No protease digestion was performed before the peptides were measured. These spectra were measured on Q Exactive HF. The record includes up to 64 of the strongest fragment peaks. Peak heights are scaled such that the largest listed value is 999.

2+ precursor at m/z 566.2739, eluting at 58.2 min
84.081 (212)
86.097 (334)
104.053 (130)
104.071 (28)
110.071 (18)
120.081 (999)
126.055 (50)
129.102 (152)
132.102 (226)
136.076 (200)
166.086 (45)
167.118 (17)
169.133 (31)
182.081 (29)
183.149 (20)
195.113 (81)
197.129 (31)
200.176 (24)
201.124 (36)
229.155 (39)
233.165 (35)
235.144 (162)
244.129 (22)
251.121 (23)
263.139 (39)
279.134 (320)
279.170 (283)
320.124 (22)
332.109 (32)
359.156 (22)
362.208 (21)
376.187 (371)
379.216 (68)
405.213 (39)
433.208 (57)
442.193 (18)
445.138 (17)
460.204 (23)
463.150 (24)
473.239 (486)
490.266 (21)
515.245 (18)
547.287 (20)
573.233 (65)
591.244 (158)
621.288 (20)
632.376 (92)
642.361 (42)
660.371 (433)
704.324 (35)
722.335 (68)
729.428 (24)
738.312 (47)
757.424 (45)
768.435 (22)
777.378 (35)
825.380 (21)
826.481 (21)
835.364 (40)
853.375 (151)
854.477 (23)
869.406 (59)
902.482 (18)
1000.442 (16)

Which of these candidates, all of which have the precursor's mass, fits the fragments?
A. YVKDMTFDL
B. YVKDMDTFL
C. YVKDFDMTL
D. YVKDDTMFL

Which one? D, YVKDDTMFL. The b and y ion matches total 4 for A, 6 for B, 4 for C and 8 for D.

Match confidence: 99%
Peaks accounted for: [(120.081, "Imm-F"), (86.097, "Imm-L/I"), (279.170, "y2"), (132.102, "y1"), (84.081, "Imm-K-17"), (136.076, "Imm-Y"), (235.144, "a2"), (853.375, "b7"), (104.053, "Imm-M"), (722.335, "b6"), (869.406, "y7"), (835.364, "b7-18"), (263.139, "b2"), (704.324, "b6-18"), (332.109, "int(DDT)"), (463.150, "int(DDTM)"), (460.204, "int(KDDT)"), (359.156, "int(KDD)"), (244.129, "int(KD)"), (825.380, "a7"), (621.288, "b5"), (1000.442, "b8")]
Another precursor seems to contribute: KVFDGIPPPY, 2+, precursor 566.81. Ions: y1 182.081, y2 279.134, y3 376.187, y4 473.239, b4 490.266, b5 547.287, b6 660.371, b7 757.424, b8 854.477